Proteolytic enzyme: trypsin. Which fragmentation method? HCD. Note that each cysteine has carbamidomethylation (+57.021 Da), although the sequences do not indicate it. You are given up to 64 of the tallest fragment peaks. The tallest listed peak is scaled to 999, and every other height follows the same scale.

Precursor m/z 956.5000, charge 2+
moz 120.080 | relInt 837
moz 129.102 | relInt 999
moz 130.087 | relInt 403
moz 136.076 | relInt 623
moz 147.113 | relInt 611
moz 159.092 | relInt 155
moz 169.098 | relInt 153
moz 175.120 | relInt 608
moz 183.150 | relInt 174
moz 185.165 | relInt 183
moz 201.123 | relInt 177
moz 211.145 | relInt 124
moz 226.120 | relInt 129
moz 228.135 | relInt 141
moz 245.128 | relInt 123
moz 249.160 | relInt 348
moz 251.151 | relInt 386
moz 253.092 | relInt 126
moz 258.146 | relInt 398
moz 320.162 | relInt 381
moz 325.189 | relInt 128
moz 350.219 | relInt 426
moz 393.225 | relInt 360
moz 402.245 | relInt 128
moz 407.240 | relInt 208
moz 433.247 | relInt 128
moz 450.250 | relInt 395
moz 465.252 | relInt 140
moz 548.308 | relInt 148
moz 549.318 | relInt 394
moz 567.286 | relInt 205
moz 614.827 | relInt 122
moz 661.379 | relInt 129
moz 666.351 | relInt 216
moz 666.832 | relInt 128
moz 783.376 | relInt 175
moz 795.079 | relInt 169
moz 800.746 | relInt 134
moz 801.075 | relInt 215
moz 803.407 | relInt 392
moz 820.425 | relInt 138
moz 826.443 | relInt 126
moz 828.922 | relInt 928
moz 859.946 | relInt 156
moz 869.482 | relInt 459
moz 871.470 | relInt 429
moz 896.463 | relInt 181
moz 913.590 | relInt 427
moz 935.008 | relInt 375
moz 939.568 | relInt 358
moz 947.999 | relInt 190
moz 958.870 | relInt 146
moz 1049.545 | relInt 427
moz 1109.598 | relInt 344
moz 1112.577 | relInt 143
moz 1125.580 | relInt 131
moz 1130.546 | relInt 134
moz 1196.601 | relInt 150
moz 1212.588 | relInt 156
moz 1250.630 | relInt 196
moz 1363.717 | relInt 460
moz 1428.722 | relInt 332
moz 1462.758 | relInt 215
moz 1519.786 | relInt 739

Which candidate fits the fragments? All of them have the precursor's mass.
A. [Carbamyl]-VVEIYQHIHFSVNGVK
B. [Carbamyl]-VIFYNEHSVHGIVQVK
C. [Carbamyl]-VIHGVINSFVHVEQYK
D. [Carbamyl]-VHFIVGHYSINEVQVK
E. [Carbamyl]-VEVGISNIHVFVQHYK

Answer C: [Carbamyl]-VIHGVINSFVHVEQYK.

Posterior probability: 0.99
Peak annotations: y1+ = 147.11 | y4+ = 567.29 | y5+ = 666.35 | y6+ = 803.41 | y8+ = 1049.55 | y10+ = 1250.63 | y11+ = 1363.72 | y12+ = 1462.76 | y13+ = 1519.79 | y14++ = 828.92 | b3+ = 393.23 | b4+ = 450.25 | b5+ = 549.32 | b10+ = 1109.60 | y1-H2O+ = 129.10 | y1-NH3+ = 130.09 | y14-NH3++ = 820.43 | b11-H2O++ = 614.83 | p-NH3++ = 948.00 | internal-IN = 228.14 | internal-IH = 251.15 | internal-IHGV = 407.24 | immonium F = 120.08 | immonium Y = 136.08